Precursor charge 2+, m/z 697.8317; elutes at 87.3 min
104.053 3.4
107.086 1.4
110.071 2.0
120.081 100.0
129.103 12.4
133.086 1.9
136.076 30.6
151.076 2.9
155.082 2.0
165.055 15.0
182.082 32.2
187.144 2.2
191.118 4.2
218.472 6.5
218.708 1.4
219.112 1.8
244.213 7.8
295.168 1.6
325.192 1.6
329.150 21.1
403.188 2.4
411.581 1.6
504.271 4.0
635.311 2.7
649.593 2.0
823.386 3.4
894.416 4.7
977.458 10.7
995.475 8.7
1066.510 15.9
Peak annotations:
182.082: y1
329.150: y2
504.271: b4
635.311: b5
823.386: b7
894.416: b8
995.475: b9
1066.510: b10
403.188: b7-H2O++
977.458: b9-H2O
191.118: int(AF-CO)
219.112: int(AF)
104.053: M immonium
120.081: F immonium
136.076: Y immonium
Suggested sequence: KMMLMSTATAFY (99%)
Precursor error: +3.2 ppm; Cleavages seen: 7 of 11; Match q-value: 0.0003; Protein match: Microsomal glutathione S-transferase 1 (MGST1, P10620); Observed mass: 1393.649 Da

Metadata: The sample derives from Homo sapiens. Recorded for this sample: extract: MHC class I immunoprecipitated peptides. Measurement was carried out with no protease digestion. Tandem mass spectra were obtained on orbitrap.